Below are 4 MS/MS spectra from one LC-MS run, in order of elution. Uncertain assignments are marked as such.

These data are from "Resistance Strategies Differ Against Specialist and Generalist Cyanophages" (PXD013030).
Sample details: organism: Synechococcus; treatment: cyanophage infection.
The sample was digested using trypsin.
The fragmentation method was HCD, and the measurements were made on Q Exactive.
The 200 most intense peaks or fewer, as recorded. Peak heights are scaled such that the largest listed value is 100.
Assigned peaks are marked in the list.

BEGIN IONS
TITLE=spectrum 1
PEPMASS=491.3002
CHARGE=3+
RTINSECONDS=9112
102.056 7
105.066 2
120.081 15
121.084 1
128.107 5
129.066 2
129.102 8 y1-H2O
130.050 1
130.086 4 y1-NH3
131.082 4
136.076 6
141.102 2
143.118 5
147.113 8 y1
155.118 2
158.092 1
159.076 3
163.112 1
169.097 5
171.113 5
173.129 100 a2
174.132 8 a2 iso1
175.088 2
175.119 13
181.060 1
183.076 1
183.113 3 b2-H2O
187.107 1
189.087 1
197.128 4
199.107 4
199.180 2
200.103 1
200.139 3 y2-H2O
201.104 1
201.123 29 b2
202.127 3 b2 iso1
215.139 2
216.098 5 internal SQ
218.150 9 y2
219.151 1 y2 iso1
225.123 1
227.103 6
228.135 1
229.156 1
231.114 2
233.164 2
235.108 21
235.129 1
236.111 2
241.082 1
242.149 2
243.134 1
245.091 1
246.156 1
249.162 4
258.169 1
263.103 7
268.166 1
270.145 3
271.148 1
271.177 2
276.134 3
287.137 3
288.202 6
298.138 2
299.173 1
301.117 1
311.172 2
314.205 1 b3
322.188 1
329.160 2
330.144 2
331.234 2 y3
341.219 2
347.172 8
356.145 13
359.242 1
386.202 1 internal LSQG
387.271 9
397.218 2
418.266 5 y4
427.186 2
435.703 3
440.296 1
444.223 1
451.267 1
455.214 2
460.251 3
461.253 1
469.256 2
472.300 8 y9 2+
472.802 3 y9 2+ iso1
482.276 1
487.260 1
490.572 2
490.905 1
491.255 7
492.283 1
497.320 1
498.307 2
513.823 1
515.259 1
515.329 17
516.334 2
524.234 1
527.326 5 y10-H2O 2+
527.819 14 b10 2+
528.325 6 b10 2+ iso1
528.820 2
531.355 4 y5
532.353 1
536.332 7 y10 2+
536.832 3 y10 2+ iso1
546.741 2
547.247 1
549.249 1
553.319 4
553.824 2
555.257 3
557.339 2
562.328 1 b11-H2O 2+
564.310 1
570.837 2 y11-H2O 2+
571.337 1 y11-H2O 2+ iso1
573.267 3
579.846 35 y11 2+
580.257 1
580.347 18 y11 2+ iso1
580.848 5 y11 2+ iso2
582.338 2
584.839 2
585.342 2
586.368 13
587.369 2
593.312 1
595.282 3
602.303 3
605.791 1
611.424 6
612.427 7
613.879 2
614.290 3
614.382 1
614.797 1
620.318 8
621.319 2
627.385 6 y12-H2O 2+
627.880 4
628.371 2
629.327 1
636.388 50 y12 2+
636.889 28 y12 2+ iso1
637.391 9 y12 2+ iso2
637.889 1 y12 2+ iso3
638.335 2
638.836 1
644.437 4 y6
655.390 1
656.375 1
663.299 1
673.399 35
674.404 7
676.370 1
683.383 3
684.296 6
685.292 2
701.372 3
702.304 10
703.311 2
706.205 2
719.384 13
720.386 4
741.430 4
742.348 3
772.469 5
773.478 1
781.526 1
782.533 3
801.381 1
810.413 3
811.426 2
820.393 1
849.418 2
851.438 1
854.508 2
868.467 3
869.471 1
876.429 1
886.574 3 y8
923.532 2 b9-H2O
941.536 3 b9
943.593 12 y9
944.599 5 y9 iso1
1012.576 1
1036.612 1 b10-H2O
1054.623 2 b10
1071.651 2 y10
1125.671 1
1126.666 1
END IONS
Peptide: SILSQGGK[Carbamidomethyl]ILSIAK
ID confidence: 75%
Close rivals: none

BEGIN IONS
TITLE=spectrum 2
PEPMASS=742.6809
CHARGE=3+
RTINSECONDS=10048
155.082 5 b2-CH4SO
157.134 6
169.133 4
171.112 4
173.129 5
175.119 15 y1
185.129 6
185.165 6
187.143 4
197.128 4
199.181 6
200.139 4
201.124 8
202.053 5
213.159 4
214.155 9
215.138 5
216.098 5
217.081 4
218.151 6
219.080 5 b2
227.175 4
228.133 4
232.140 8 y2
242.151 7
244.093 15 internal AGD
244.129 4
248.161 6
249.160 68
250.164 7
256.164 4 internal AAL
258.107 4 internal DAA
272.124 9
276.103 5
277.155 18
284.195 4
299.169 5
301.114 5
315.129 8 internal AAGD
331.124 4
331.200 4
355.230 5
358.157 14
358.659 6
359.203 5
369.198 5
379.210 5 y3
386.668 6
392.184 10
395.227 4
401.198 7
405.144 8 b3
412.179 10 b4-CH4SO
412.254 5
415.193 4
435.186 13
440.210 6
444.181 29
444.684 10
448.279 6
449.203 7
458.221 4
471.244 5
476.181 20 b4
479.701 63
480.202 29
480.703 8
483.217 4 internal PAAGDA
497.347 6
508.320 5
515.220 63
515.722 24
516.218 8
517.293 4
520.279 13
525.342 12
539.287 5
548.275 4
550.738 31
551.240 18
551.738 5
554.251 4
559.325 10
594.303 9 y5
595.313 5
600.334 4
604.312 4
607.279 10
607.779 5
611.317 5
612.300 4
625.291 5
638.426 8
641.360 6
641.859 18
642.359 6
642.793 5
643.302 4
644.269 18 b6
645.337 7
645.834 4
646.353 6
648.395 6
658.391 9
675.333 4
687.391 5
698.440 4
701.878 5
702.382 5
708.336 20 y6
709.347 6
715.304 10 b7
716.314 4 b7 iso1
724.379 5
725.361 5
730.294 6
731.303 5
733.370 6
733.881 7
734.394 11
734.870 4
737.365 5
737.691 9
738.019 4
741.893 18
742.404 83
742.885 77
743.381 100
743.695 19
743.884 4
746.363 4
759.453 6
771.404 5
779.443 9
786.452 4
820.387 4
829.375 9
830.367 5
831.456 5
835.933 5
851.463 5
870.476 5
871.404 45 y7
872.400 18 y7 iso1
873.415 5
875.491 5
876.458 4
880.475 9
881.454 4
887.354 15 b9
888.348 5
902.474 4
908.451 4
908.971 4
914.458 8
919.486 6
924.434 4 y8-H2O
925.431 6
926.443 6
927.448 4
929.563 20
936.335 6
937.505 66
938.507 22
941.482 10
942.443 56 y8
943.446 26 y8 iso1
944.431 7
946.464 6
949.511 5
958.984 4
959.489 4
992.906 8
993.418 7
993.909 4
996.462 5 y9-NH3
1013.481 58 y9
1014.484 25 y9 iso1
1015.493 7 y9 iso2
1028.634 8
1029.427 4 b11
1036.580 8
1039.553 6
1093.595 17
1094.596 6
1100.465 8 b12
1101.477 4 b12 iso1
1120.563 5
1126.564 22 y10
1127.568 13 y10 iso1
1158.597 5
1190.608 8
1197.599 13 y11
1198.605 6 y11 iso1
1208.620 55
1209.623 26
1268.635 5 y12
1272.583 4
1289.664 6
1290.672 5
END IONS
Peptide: AM[Oxidation]E[Carbamidomethyl]APAAGDAAALAAYNNTFGR
ID confidence: 35%
Close rivals: [Carbamidomethyl]-AM[Oxidation]EAPAAGDAAALAAYNNTFGR, probability 30%
The peaks do not settle the modification site.

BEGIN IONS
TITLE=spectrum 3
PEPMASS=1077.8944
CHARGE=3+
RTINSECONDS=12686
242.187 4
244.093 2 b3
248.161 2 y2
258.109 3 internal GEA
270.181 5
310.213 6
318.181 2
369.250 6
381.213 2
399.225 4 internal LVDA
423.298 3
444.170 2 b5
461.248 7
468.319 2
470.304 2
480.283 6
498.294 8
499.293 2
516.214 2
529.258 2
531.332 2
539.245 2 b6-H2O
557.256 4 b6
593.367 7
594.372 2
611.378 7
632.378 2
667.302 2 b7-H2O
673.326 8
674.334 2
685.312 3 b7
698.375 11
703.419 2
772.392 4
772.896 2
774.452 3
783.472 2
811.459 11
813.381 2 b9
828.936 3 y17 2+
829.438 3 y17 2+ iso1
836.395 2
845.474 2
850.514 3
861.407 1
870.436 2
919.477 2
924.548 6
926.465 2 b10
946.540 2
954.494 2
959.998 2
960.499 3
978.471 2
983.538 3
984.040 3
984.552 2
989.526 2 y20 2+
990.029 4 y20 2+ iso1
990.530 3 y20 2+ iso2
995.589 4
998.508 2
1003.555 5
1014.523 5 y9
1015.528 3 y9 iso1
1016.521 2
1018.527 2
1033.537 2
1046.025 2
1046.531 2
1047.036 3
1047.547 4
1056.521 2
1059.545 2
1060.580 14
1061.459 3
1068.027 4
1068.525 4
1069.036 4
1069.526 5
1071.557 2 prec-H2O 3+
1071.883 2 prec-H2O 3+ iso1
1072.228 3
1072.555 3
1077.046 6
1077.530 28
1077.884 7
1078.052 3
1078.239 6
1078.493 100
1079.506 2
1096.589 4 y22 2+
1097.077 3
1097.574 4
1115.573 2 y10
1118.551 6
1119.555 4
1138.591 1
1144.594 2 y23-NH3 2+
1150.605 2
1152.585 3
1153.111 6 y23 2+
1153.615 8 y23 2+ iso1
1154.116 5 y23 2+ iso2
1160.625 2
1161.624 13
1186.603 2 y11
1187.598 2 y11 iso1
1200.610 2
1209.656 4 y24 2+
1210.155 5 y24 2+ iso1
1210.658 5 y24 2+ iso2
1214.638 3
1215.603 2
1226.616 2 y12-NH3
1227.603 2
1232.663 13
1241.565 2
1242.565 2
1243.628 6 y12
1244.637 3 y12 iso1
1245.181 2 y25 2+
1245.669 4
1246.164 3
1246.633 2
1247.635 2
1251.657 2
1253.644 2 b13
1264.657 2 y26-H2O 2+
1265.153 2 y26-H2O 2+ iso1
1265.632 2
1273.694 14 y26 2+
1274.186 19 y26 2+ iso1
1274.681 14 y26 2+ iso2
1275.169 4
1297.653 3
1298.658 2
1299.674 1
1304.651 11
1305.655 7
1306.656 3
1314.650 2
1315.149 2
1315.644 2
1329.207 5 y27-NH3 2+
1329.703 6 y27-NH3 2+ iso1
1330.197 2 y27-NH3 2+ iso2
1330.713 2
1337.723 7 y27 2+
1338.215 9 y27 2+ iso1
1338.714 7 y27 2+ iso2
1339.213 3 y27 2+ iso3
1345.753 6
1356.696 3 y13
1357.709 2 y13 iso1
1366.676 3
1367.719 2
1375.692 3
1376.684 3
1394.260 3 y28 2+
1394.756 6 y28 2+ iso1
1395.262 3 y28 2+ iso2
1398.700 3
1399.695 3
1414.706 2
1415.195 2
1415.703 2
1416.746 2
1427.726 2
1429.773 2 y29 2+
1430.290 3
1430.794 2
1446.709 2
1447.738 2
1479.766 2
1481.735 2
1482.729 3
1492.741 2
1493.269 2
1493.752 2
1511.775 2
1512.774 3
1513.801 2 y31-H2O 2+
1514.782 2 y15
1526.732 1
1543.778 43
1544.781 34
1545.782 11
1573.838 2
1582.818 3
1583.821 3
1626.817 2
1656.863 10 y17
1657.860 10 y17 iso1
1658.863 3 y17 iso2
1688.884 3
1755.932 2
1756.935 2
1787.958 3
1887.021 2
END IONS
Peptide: GEGEALQGAILVDAHLAASAIGATPTARPEDTK picked at isotope +1
ID confidence: 99%
Close rivals: none
Molecular formula: C138H228N40O49

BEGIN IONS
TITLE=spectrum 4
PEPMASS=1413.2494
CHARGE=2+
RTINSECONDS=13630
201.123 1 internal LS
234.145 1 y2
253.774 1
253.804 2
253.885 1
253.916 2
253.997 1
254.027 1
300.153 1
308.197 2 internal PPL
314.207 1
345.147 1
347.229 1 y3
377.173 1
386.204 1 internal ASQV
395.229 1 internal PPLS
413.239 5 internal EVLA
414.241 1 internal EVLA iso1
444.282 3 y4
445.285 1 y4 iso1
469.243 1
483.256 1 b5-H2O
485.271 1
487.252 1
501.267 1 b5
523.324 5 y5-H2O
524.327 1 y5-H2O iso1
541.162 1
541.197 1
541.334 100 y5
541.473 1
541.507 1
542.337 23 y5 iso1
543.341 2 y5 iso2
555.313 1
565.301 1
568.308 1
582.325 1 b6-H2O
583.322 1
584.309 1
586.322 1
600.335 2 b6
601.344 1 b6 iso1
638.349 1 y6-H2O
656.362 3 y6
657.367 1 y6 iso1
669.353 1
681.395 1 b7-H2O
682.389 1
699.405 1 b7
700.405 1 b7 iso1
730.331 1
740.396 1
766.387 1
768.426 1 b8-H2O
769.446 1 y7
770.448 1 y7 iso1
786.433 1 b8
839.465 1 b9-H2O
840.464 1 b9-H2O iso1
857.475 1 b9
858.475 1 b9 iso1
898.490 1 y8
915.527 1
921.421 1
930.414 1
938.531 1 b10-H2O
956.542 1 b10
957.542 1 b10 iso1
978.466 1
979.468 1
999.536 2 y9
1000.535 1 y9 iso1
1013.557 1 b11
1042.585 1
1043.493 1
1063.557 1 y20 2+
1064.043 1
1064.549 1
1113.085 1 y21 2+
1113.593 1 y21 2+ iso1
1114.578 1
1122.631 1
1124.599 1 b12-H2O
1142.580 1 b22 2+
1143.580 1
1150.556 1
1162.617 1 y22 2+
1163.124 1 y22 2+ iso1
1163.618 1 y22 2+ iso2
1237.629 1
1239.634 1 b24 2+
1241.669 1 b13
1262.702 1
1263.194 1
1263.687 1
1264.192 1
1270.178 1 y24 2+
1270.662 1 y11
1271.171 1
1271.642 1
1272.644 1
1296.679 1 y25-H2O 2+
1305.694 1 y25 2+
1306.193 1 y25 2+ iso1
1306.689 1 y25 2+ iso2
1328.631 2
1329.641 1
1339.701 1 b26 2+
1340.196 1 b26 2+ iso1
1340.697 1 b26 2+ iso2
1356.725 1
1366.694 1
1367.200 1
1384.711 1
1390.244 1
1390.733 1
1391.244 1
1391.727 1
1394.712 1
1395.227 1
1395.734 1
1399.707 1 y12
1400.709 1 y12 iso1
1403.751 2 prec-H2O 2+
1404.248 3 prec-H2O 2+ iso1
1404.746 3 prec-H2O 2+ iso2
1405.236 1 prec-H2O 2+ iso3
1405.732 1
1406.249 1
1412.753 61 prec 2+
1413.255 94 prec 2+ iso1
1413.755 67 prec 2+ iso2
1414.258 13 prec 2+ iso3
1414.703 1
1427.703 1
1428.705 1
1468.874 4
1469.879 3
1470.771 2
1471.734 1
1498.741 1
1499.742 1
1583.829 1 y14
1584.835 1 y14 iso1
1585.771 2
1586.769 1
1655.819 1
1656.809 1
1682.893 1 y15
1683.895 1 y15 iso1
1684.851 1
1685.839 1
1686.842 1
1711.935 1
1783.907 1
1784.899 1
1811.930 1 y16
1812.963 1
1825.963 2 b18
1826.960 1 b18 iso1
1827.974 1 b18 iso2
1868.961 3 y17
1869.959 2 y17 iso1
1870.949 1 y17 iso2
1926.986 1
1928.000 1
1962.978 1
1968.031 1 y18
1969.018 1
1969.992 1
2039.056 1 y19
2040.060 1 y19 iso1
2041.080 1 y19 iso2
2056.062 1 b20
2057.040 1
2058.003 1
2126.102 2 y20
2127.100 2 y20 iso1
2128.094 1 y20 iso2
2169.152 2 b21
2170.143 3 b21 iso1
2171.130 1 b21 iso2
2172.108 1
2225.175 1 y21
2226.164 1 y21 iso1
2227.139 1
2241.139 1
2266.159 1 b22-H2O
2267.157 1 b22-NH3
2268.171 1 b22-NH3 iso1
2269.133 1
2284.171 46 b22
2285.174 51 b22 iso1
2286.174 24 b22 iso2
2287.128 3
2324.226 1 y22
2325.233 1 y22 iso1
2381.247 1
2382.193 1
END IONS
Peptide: LTASQVVSAVGEVLAERDTEIDPPLSK picked at isotope +1
ID confidence: 90%
Close rivals: none
Molecular formula: C122H206N32O44